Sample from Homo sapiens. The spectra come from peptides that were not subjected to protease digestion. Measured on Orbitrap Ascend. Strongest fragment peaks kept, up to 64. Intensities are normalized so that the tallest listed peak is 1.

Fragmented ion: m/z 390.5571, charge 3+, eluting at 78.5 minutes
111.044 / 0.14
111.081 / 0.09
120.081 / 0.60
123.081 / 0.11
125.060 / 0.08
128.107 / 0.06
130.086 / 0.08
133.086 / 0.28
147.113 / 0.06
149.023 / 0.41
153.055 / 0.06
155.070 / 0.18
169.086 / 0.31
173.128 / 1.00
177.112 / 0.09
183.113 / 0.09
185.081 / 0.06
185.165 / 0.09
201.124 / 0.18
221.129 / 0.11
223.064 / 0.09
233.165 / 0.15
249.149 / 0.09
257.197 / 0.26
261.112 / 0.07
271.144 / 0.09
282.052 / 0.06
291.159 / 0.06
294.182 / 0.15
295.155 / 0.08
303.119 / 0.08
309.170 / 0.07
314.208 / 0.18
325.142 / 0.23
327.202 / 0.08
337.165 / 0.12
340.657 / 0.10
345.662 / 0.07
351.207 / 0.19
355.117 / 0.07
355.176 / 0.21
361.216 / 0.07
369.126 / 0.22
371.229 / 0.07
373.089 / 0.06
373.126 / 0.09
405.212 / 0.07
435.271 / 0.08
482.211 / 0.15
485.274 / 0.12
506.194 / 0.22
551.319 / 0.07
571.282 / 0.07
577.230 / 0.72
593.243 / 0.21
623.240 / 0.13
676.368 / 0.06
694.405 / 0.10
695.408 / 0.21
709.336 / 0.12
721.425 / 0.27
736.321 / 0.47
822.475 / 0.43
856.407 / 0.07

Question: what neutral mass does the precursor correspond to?
By the relation M = (m/z − 1.00728) × 3, M is 1168.649 Da.

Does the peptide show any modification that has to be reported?
No modifications to list.

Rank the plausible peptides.
SIFTGIKEFK (confidence 99%)

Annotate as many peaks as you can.
120.081 F immonium | 130.086 y(1)-NH3 | 147.113 y(1) | 173.128 a(2) | 183.113 b(2)-H2O | 201.124 b(2) | 294.182 y(2) | 361.216 y(6) 2+ | 371.229 IKE internal | 405.212 y(3)-H2O | 485.274 y(8) 2+ | 551.319 y(4) | 721.425 y(6) | 822.475 y(7)